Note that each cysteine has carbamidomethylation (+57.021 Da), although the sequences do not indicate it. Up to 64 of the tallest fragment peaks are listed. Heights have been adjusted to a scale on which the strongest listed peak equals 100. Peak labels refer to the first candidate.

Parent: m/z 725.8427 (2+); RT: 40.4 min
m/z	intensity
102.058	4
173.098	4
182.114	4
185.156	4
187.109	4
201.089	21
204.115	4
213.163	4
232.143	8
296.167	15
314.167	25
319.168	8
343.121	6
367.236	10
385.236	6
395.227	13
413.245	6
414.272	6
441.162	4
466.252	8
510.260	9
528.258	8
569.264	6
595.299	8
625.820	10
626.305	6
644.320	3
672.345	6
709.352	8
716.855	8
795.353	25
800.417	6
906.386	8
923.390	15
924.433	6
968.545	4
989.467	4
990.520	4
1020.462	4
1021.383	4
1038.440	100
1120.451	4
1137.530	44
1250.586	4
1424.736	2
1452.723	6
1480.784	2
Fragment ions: y_2 232.14; y_3 319.17; y_4 466.25; y_5 595.30; y_7 795.35; y_8 923.39; y_9 1038.44; y_10 1137.53; y_10^2 569.26; y_11 1250.59; y_11^2 625.82; b_2 201.09; b_3 314.17; b_4 413.25; b_5 528.26; y_8-NH3 906.39; y_9-H2O 1020.46; y_9-NH3 1021.38; y_10-NH3 1120.45; b_3-H2O 296.17; b_4-H2O 395.23; b_5-H2O 510.26; b_7-H2O 709.35; a_1 102.06; a_2 173.10; prec-H2O^2 716.86; int LV 213.16
Peptide: EALVDQAEEFSGR
Estimated probability: 99%
Modifications: none
Monoisotopic mass: 1449.6736 Da
Precursor mass error: -1.9 ppm
Explained intensity: 79%
Cleavages seen: 9 of 12
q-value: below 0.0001
Precursor neutral mass: 1449.671 Da

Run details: The enzyme used for digestion was trypsin.